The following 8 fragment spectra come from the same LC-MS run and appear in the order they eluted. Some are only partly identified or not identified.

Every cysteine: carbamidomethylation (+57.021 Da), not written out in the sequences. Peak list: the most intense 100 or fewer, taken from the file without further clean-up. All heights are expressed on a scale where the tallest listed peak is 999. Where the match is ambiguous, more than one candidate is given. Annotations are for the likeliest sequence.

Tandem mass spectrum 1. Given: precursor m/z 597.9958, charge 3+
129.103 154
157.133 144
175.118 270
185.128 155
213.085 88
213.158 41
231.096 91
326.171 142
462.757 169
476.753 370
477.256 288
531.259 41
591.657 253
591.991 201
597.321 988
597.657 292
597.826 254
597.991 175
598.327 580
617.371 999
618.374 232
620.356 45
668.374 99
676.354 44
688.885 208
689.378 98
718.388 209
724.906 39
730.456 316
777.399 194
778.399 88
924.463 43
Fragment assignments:
175.12 → y1 +R
617.37 → y6
730.46 → y7 +I
620.36 → y11(2+)
688.89 → y12(2+) +H
231.10 → b2 +ET
326.17 → b6(2+)
924.46 → b8 +IC
531.26 → b9(2+) +H
213.09 → b2-H2O
591.66 → precursor-H2O(3+)
597.66 → precursor(3+)
157.13 → internal-LA-CO
185.13 → internal-LA
213.16 → internal-VI
591.99 → precursor-H2O(3+) iso1
597.99 → precursor(3+) iso1
618.37 → y6 iso1
Rank 1: ETLAHVICHIGGSLKR isolated at M+1
Reliability: 99%
Mods: only the fixed ones
Explained intensity: 51%

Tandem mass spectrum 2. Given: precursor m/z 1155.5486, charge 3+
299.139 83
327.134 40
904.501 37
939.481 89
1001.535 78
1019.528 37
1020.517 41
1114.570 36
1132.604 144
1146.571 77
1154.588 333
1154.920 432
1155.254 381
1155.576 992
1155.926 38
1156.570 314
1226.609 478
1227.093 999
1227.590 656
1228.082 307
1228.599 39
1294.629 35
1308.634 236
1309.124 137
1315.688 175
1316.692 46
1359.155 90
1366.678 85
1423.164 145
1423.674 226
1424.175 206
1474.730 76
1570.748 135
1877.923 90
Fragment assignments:
904.50 → y9
1001.54 → y10 +P
1020.52 → y20(2+)
1226.61 → y24(2+)
1423.16 → y27(2+) +ETY
1423.67 → y27(2+) iso1
1424.18 → y27(2+) iso2
Rank 1: ELTCIETYPADEYPVSVFMAGSPGAGKTEVSR isolated at M+3
Reliability: 60%
Lower-ranked matches: none of these (prob. 40%)

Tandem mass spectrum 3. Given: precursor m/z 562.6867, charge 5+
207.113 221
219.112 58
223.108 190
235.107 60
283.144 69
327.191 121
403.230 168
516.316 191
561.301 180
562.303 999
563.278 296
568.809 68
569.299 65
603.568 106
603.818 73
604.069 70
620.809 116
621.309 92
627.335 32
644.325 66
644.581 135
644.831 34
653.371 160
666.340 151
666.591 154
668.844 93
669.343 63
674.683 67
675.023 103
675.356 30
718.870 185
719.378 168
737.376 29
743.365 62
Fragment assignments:
403.23 → y3 +LDR
516.32 → y4 +L
653.37 → y5 +H
327.19 → y5(2+)
568.81 → y10(2+)
668.84 → y12(2+) +AE
737.38 → y13(2+) +H
674.68 → y18(3+)
235.11 → b2 +FS
207.11 → a2
669.34 → y12(2+) iso1
675.02 → y18(3+) iso1
675.36 → y18(3+) iso2
Rank 1: FSYFLEHIVAQHAEGPSLEHLLDR isolated at M+1
Reliability: 90%
Mods: none
Explained intensity: 29%

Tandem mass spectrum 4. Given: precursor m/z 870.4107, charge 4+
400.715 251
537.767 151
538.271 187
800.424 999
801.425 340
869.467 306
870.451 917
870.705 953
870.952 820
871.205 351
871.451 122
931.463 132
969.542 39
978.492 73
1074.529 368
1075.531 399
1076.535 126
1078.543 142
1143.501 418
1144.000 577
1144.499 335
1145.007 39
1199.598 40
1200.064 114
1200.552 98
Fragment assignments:
800.42 → y7
400.72 → y7(2+)
931.46 → y8 +M
1078.54 → y9 +F
1143.50 → b20(2+)
801.43 → y7 iso1
1144.00 → b20(2+) iso1
1144.50 → b20(2+) iso2
1145.01 → b20(2+) iso3
Rank 1: YAGVIYDLDDHHSVYASYTDIFMPQSELAR isolated at M+2
Reliability: 60%
Lower-ranked matches: none of these (prob. 40%)

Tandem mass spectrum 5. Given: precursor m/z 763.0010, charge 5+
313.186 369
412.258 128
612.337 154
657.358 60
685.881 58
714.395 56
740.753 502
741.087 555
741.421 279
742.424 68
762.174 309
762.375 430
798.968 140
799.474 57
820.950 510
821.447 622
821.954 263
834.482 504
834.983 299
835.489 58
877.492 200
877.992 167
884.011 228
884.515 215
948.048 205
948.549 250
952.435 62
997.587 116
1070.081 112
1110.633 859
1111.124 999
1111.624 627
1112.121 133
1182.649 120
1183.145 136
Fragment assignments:
685.88 → y12(2+)
798.97 → y14(2+) +LL
834.48 → y15(2+) +A
884.01 → y16(2+) +V
948.05 → y17(2+) +Q
997.59 → y18(2+) +V
1110.63 → y20(2+) +PE
740.75 → y20(3+)
1182.65 → y22(2+) +GS
313.19 → b3 +AQI
412.26 → b4 +V
612.34 → b6 +AE
741.09 → y20(3+) iso1
741.42 → y20(3+) iso2
799.47 → y14(2+) iso1
834.98 → y15(2+) iso1
835.49 → y15(2+) iso2
884.52 → y16(2+) iso1
948.55 → y17(2+) iso1
1183.15 → y22(2+) iso1
Rank 1: AQIVAEYQQAAGDTGSPEVQVALLTANINKLQGHFK isolated at M+1
Reliability: 85%
Lower-ranked matches: none of these (prob. 15%)
Mods: none
Explained intensity: 53%

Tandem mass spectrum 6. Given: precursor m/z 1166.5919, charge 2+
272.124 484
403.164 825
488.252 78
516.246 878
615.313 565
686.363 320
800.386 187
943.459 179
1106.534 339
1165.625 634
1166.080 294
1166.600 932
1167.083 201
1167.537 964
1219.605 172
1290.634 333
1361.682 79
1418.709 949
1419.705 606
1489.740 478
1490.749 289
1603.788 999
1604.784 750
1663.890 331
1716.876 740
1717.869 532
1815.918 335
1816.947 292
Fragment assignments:
686.36 → y6
943.46 → y9 +AAD
1106.53 → y10 +Y
1219.61 → y11 +L
1290.63 → y12 +A
1361.68 → y13 +A
1418.71 → y14 +G
1489.74 → y15 +A
1603.79 → y16 +N
1716.88 → y17 +L
1815.92 → y18 +V
272.12 → b3 +AAE
403.16 → b4 +M
516.25 → b5 +I
615.31 → b6 +V
488.25 → a5
1419.71 → y14 iso1
1490.75 → y15 iso1
1604.78 → y16 iso1
1717.87 → y17 iso1
Rank 1: AAEMIVLNAGAALYAADHAMSLK isolated at M+1
Reliability: 99%
Mods: none
Explained intensity: 72%

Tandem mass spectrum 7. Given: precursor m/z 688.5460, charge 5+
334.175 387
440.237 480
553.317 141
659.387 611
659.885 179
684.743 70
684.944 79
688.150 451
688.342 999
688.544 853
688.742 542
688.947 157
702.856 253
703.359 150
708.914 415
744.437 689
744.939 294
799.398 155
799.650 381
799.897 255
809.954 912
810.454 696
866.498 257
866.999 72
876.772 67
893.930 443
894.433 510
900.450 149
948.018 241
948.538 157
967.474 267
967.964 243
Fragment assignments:
440.24 → y3 +HQR
553.32 → y4 +L
702.86 → y12(2+)
893.93 → b15(2+)
684.74 → precursor-NH3(5+)
684.94 → precursor-NH3(5+) iso1
703.36 → y12(2+) iso1
894.43 → b15(2+) iso1
Rank 1: EIPVDDRERAEFITDFVASHLDAAWLHQR isolated at M+2
Reliability: 60%
Lower-ranked matches: none of these (prob. 40%)

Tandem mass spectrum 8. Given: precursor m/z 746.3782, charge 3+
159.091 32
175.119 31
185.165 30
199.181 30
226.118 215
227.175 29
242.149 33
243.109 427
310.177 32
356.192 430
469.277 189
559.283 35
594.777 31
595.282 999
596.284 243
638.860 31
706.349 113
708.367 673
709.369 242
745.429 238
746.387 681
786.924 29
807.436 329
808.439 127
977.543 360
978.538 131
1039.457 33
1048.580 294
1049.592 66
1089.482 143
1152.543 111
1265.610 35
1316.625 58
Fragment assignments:
310.18 → y2 +YK
595.28 → y5 +GNN
708.37 → y6 +L
807.44 → y7 +V
977.54 → y9 +GL
1048.58 → y10 +A
243.11 → b2 +NQ
356.19 → b3 +L
469.28 → b4 +L
1089.48 → b10
1316.63 → b13 +VAG
199.18 → internal-LL-CO
227.18 → internal-LL
242.15 → internal-QL
596.28 → y5 iso1
709.37 → y6 iso1
808.44 → y7 iso1
978.54 → y9 iso1
1049.59 → y10 iso1
Rank 1: NQLLGSMTDEVAGLVLGNNYK isolated at M+1
Reliability: 98%
Mods: none
Explained intensity: 75%

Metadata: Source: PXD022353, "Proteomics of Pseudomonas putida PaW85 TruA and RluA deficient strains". The origin of the sample is Pseudomonas putida KT2440. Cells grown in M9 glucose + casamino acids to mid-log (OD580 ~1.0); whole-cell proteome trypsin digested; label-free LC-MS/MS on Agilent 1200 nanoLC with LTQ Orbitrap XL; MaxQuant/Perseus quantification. Recorded for this sample: strain: PaW85 (KT2440 isogenic); material: whole cells; genotype: rluA deletion; medium: M9 glucose + casamino acids; time: mid-log phase. The protease here was trypsin. Analysis was carried out on LTQ Orbitrap XL.